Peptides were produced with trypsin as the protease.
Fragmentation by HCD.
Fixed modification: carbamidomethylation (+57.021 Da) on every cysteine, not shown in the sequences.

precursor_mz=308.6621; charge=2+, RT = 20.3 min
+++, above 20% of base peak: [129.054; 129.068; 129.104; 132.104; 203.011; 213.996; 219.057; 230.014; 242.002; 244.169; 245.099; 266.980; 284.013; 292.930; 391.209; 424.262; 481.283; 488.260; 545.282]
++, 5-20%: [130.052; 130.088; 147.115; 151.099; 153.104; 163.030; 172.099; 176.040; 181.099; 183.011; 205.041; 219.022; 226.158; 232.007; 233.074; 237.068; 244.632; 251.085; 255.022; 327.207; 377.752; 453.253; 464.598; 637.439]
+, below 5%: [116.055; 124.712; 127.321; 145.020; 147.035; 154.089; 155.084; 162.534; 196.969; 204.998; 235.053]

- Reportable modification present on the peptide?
  Yep: oxidation on M4.

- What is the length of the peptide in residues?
  Residues: 6.

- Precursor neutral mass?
  (m/z − 1.00728) × 2 = 615.310 Da.

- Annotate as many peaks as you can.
  129.068 b(2)+, 129.104 y(1)-H2O+, 130.088 y(1)-NH3+, 147.115 y(1)+, 226.158 y(2)-H2O+, 244.169 y(2)+, 244.632 y(4)++, 327.207 y(3)-CH4SO+, 391.209 y(3)+, 424.262 y(4)-CH4SO+, 481.283 y(5)-CH4SO+, 488.260 y(4)+, 545.282 y(5)+

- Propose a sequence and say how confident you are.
  AGPM[+15.9949]PK
Est. probability: 0.95